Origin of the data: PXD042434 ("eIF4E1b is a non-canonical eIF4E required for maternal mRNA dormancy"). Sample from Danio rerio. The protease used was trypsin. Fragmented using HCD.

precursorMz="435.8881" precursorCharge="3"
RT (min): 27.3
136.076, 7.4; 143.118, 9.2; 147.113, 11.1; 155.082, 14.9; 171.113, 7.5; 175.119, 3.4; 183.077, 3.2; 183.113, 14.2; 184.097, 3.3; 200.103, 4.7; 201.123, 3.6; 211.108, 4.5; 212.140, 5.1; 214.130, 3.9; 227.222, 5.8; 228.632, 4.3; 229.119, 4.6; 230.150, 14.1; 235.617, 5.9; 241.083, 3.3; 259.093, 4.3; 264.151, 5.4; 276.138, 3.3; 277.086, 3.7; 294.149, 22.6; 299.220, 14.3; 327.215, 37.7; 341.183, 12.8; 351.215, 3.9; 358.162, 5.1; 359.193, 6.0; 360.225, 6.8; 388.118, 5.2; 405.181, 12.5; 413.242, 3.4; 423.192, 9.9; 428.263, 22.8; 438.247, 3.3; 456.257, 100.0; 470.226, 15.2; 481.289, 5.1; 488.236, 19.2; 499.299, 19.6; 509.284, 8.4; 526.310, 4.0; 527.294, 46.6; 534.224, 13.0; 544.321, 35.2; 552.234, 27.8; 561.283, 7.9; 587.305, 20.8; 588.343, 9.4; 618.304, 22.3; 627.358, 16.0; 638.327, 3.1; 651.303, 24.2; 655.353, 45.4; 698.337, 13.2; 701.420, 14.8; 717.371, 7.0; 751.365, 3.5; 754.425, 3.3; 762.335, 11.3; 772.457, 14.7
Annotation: 143.118 internal-GL-CO, 147.113 y1, 171.113 internal-GL, 200.103 internal-AQ, 201.123 internal-VE-CO, 211.108 internal-VE-H2O, 214.130 b2, 228.632 b4 2+, 229.119 internal-VE, 230.150 y2-CH4SO, 241.083 internal-EE-H2O, 259.093 internal-EE, 264.151 b5 2+, 276.138 y2-H2O, 277.086 internal-EM[+15.9949], 294.149 y2, 299.220 a3, 327.215 b3, 358.162 internal-VEE, 359.193 y3-CH4SO, 405.181 y3-H2O, 423.192 y3, 428.263 a4, 438.247 b4-H2O, 456.257 b4, 488.236 y4-CH4SO, 499.299 a5, 509.284 b5-H2O, 527.294 b5, 534.224 y4-H2O, 552.234 y4, 587.305 y5-CH4SO, 627.358 a6, 638.327 b6-NH3, 651.303 y5, 655.353 b6, 754.425 b7, 762.335 y6-NH3
Peptide candidates:
- RGLEAQVEEM[+15.9949]K (prob. 0.99)
PTMs: oxidation on M10
Chemical formula: C53H92N16O20S
Mass error: +2.3 ppm
Explained intensity: 70%
From protein: Myosin-11a isoform X1 (myh11a, A0A8M9QFE6)
Organism: Danio rerio